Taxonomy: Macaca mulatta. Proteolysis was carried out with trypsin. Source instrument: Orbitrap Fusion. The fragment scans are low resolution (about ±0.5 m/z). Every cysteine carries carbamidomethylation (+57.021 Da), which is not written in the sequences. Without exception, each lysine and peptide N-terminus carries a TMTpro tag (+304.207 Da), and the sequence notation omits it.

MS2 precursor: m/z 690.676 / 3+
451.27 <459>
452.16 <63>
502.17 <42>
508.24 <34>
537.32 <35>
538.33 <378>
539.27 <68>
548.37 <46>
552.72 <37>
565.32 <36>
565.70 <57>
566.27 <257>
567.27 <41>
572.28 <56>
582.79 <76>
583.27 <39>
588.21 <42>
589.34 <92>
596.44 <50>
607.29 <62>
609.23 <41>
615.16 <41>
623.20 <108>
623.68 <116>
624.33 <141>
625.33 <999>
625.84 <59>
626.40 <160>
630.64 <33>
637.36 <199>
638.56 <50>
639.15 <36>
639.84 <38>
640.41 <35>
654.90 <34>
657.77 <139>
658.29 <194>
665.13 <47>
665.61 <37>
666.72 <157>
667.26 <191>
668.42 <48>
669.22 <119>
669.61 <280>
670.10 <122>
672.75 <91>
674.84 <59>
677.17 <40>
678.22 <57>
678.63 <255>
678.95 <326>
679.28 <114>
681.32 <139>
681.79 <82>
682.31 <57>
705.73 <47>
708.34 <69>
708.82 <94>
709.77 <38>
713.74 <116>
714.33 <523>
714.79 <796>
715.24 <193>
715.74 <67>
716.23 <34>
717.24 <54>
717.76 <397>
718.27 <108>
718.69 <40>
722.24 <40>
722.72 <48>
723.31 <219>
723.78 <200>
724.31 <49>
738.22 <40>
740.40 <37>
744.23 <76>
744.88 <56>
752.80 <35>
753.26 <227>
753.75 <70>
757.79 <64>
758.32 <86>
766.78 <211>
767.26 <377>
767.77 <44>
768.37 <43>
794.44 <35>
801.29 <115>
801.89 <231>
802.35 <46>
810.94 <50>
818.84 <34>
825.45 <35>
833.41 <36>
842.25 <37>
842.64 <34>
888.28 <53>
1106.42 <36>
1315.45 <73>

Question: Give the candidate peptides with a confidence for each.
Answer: YMCENQDSISSK
Estimated confidence: firm

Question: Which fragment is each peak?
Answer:
y3	625.33
b9-H2O++	714.33
y1	451.27
y2	538.33
b10++	767.26
y11++	801.89
b9++	723.31
b8++	667.26
b8-H2O++	657.77
b7++	623.68
y2 isotope	539.27
y1 isotope	452.16
b4	888.28
y5	825.45

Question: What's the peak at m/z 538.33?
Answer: Ion y2 is the peak at m/z 538.33: the last 2 residues (SK), charge 1+.

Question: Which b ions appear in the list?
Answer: b4, b7, b8, b9 and b10.